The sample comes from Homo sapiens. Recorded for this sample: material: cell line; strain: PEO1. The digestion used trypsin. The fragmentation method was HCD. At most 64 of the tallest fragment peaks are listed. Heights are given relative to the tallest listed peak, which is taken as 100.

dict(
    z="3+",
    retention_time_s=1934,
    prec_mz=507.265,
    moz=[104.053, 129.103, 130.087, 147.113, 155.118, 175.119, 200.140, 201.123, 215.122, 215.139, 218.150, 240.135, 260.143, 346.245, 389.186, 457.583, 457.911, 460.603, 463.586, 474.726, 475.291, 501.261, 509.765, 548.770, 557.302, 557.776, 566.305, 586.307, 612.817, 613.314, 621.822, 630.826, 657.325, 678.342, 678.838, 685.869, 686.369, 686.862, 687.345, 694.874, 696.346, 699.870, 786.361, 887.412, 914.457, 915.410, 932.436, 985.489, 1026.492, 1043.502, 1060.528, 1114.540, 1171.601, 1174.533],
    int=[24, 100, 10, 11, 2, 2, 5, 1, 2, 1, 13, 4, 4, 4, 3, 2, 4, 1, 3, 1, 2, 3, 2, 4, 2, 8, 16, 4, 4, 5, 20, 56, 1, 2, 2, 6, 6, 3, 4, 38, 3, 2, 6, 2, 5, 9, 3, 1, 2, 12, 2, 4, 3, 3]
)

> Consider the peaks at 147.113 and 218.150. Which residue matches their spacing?
Here the gap is 71.037, a match for alanine (A) with its residue mass of 71.037.

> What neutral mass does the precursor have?
1518.773 Da, which is the difference m/z − 1.00728 multiplied by 3.

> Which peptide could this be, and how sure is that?
MKELREEEEKAK
Probability: 0.99

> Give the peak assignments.
104.053: imm. M
129.103: y1-H2O
130.087: y1-NH3
147.113: y1
200.140: y2-H2O
201.123: y2-NH3
218.150: y2
260.143: b2
346.245: y3
389.186: b3
463.586: y11^3+
475.291: y4
501.261: precursor-H2O^3+
509.765: y8^2+
557.302: y9-H2O^2+
566.305: y9^2+
621.822: y10-H2O^2+
630.826: y10^2+
678.342: b11-H2O^2+
678.838: b11-H2O^2+ 13C
685.869: y11-H2O^2+
686.369: y11-H2O^2+ 13C
687.345: b11^2+
694.874: y11^2+